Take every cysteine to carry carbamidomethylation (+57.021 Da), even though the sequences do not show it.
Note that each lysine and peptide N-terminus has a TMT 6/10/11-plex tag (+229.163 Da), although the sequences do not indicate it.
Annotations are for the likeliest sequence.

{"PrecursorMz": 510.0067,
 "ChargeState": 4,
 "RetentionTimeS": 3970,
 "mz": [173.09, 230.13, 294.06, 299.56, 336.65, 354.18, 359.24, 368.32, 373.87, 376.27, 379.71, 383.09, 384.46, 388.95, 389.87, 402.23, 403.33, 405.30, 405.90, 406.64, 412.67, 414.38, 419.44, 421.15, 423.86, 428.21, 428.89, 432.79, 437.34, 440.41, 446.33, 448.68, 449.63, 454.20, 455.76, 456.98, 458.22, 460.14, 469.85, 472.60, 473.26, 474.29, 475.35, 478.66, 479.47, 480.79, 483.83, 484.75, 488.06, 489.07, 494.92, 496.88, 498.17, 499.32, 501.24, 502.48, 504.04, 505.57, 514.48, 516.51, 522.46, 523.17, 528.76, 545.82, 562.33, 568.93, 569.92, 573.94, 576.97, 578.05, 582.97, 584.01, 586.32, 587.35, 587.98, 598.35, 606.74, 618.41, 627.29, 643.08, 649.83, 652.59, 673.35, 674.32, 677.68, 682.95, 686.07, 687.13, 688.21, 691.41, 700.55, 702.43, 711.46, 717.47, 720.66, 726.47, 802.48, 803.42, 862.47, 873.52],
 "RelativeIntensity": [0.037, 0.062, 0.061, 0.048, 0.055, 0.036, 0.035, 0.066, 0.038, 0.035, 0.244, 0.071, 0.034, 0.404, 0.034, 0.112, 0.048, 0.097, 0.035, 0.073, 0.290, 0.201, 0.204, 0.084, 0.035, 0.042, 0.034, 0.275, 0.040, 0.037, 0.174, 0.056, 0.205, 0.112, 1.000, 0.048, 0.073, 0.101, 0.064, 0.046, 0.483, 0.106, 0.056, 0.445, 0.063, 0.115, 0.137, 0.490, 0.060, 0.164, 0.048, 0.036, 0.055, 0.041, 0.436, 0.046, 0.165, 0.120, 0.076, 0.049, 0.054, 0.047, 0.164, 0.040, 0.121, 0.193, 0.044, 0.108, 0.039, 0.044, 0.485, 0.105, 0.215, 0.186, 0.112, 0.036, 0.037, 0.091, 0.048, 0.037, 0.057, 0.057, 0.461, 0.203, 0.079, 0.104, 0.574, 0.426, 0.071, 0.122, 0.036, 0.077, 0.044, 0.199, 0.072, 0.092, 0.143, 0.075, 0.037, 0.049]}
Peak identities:
388.95 → b8+++
402.23 → y3
412.67 → b9+++
432.79 → b6++
454.20 → b2
455.76 → b10+++
473.26 → y4
474.29 → y4 iso1
480.79 → y12+++
484.75 → b11+++
528.76 → y14+++
573.94 → b8-H2O++
582.97 → b8++
586.32 → y5
598.35 → b4
618.41 → b9++
673.35 → y6
674.32 → y6 iso1
682.95 → b10++
717.47 → b11-H2O++ or b5-H2O
726.47 → b11++
802.48 → y7
803.42 → y7 iso1
873.52 → y8
Plausible peptides:
* SHGSHEYHAESIANIR | 99%
Precursor mass error: -2.4 ppm
Intensity explained: 44%
Source protein: Pyruvate kinase PKLR (Pklr, P12928)
Order taken from the database: S1-H2, G3-S4, H5-E6, Y7-H8, N14-R16

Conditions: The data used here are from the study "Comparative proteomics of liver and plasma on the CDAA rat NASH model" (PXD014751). Sample organism: Rattus norvegicus. The proteins had been digested by trypsin. The instrument was Orbitrap Fusion Lumos, and the fragmentation method was CID. Fragment masses are of low resolution, good to about 0.5 m/z.